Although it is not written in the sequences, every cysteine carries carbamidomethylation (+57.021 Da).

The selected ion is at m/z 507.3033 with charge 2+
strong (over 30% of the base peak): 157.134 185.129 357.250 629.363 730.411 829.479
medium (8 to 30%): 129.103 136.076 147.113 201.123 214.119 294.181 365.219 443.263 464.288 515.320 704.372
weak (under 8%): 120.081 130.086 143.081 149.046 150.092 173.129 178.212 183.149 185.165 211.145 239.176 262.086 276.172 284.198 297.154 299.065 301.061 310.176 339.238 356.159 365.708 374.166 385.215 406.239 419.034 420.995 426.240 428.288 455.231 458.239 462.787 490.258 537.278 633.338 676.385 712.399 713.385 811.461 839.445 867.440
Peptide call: AIVTNSAPIK
P(correct): 99%
Lower-ranked matches: nothing close
Formula: C45H80N12O14
Share of listed intensity explained: 75%
Backbone bonds with an ion: 7 of 9
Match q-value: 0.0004
Precursor neutral mass: 1012.592 Da
Peak assignments:
147.113: y1
357.250: y3
428.288: y4
515.320: y5
629.363: y6
730.411: y7
365.708: y7++
829.479: y8
185.129: b2
284.198: b3
129.103: y1-H2O
130.086: y1-NH3
339.238: y3-H2O
712.399: y7-H2O
713.385: y7-NH3
811.461: y8-H2O
406.239: y8-H2O++
157.134: a2
173.129: int. VT-CO
183.149: int. PI-CO
201.123: int. VT
211.145: int. PI
374.166: int. TNSA

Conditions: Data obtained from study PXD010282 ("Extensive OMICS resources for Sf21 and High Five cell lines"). The study covers Spodoptera frugiperda and Trichoplusia ni. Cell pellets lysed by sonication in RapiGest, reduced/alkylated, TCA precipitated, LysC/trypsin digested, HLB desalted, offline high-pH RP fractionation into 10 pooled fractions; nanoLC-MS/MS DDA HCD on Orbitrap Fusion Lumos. The sample was digested using trypsin. Processing: isotope clusters collapsed and converted to charge 1; other peaks left as measured.